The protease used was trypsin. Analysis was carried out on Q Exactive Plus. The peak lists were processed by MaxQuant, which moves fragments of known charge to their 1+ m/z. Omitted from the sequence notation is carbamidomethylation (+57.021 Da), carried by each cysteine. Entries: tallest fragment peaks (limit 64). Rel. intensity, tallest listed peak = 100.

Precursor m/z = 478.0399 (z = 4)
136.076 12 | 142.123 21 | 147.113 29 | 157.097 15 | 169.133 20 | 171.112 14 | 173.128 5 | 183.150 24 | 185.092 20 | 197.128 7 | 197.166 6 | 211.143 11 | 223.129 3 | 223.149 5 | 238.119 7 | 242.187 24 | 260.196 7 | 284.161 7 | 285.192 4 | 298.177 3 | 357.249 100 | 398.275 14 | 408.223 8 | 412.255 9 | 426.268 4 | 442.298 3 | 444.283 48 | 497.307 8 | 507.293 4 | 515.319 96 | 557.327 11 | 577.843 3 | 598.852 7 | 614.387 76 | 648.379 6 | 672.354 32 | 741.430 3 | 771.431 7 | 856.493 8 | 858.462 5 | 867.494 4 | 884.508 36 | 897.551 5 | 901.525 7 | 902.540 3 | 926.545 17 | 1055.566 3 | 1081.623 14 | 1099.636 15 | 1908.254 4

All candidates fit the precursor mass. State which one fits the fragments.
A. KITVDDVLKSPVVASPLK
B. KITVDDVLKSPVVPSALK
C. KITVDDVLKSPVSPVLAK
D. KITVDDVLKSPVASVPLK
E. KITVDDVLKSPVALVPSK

Choice A, KITVDDVLKSPVVASPLK. The b and y ions that match come to 16 for A, 14 for B, 12 for C, 14 for D and 12 for E.

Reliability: 99%
What each peak is:
| m/z | ion |
|---|---|
| 147.113 | y1 |
| 260.196 | y2 |
| 357.249 | y3 |
| 444.283 | y4 |
| 515.319 | y5 |
| 614.387 | y6 |
| 897.551 | y9 |
| 242.187 | b2 |
| 442.298 | b4 |
| 557.327 | b5 |
| 672.354 | b6 |
| 771.431 | b7 |
| 884.508 | b8 |
| 1099.636 | b10 |
| 598.852 | b11^2 |
| 648.379 | b12^2 |
| 426.268 | y4-H2O |
| 497.307 | y5-H2O |
| 867.494 | b8-NH3 |
| 1081.623 | b10-H2O |
| 157.097 | internal SP-CO |
| 169.133 | internal PV-CO |
| 171.112 | internal VA |
| 183.150 | internal PL-CO |
| 185.092 | internal SP |
| 197.128 | internal PV |
| 211.143 | internal PL |
| 284.161 | internal SPV |
| 298.177 | internal SPL |
| 412.255 | internal KSPV |